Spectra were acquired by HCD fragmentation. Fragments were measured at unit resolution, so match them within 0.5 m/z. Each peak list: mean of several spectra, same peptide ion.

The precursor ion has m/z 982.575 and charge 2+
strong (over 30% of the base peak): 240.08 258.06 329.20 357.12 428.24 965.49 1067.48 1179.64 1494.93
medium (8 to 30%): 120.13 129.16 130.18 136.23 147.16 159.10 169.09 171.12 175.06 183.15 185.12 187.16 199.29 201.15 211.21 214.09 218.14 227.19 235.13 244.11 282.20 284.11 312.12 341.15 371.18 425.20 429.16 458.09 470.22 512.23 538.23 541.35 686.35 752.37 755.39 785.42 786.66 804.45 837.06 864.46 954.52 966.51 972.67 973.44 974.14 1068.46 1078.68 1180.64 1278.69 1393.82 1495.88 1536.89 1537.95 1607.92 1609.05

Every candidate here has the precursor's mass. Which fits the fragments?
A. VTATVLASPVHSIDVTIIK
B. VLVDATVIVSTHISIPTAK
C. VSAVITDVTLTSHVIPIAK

Candidate C. b and y ions matched to peaks: 2 for A, 4 for B and 20 for C.

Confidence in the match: 0.99
Assignments: y1-H2O = 129.16, y1 = 147.16, a2 = 159.10, b2-H2O = 169.09, b2 = 187.16, y2-NH3 = 201.15, y2 = 218.14, b3-H2O = 240.08, b3 = 258.06, a4 = 329.20, b4 = 357.12, y4 = 428.24, y4 M+1 = 429.16, b5 = 470.22, y5 = 541.35, b7 = 686.35, b8 = 785.42, y15++ = 804.45, y8 = 864.46, y9 = 965.49, y9 M+1 = 966.51, p-H2O++ = 973.44, y10 = 1078.68, y11 = 1179.64, y11 M+1 = 1180.64, y12 = 1278.69, y13 = 1393.82, y14 = 1494.93, y14 M+1 = 1495.88, b15 = 1536.89, b15 M+1 = 1537.95, y15 = 1607.92, y15 M+1 = 1609.05